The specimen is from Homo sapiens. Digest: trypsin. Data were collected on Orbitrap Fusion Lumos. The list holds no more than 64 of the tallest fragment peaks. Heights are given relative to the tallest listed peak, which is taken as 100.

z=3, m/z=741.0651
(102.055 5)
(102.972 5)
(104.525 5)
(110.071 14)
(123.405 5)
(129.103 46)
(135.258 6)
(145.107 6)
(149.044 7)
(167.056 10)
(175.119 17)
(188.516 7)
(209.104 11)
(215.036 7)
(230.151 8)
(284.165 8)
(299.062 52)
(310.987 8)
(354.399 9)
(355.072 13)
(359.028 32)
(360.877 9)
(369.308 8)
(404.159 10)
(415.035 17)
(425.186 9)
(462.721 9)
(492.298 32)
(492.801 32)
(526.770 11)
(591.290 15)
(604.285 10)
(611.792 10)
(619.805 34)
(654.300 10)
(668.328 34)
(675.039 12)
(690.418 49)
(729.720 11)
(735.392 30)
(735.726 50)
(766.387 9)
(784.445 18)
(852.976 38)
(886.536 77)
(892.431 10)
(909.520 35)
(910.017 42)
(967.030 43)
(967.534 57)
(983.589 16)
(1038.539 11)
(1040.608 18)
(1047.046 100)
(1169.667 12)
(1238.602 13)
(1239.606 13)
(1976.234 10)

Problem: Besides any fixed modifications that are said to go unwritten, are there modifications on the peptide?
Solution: Yes, record carbamidomethylation on C2.

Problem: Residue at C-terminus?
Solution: Residue: arginine (R).

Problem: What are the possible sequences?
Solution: KC(+57.02)DLHRLEEGPPVTTVLTR
Estimated confidence: 99%

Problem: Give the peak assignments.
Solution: {"1047.046": "y18^2+", "886.536": "y8", "967.534": "y17^2+ isotope", "735.726": "p-17^3+ isotope", "690.418": "y6", "967.030": "y17^2+", "910.017": "y16^2+ isotope", "852.976": "y15^2+", "909.520": "y16^2+", "619.805": "b10^2+", "668.328": "b11^2+", "492.801": "y9^2+ isotope", "492.298": "y9^2+", "735.392": "p-17^3+", "784.445": "y14^2+", "1040.608": "y10", "175.119": "y1", "983.589": "y9", "591.290": "b9^2+", "110.071": "immonium H", "1239.606": "b10 isotope", "1238.602": "b10", "1169.667": "y11", "526.770": "b8^2+", "1038.539": "y18-17^2+", "654.300": "b5", "404.159": "b3", "766.387": "b13^2+", "102.055": "immonium E"}

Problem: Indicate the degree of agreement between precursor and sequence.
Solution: The mass error is +2.2 ppm, as the calculated m/z is 741.0634.

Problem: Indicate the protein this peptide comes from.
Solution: Pyruvate dehydrogenase E1 component subunit alpha, somatic form, mitochondrial (PDHA1, P08559), residues 40 to 58.